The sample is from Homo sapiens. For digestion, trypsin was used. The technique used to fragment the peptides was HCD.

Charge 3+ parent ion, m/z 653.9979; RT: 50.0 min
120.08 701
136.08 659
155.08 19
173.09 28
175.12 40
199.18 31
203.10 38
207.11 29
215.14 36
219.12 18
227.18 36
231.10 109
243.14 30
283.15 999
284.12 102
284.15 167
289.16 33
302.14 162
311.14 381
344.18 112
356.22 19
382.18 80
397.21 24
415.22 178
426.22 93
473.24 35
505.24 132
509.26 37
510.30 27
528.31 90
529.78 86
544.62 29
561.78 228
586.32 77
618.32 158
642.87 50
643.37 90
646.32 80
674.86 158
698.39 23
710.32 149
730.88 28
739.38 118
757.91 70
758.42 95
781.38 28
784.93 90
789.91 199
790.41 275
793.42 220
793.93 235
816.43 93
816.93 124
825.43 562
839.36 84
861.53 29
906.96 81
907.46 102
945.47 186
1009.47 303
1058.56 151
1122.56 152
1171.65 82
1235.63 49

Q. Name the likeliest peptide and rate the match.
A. FYATEIILGLEHM[Oxidation]HNR
P(correct): 0.99
Alternative assignments: nothing close

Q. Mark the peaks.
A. 175.12: y1; 289.16: y2; 426.22: y3; 710.32: y5; 839.36: y6; 1009.47: y8; 505.24: y8^2; 1122.56: y9; 561.78: y9^2; 1235.63: y10; 618.32: y10^2; 674.86: y11^2; 739.38: y12^2; 789.91: y13^2; 825.43: y14^2; 906.96: y15^2; 311.14: b2; 382.18: b3; 646.32: y5-64; 945.47: y8-64; 473.24: y8-64^2; 1058.56: y9-64; 529.78: y9-64^2; 586.32: y10-64^2; 642.87: y11-64^2; 730.88: y12-17^2; 757.91: y13-64^2; 793.42: y14-64^2; 816.43: y14-18^2; 816.93: y14-17^2; 283.15: a2; 155.08: int AT-18; 173.09: int AT; 199.18: int II-28; 203.10: int TE-28; 215.14: int EI-28; 227.18: int II; 231.10: int TE; 243.14: int EI; 284.12: int ATE-18; 302.14: int ATE; 344.18: int TEI; 356.22: int EII; 415.22: int ATEI; 120.08: imm(F); 136.08: imm(Y); 790.41: y13^2 M+1; 793.93: y14-64^2 M+1; 907.46: y15^2 M+1

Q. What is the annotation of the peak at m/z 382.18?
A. The identity of the m/z 382.18 peak is b3: the first 3 residues (FYA), charge 1+.

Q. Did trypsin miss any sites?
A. None.

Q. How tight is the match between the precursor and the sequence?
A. theoretical_mz=653.9964; error=+2.3 ppm.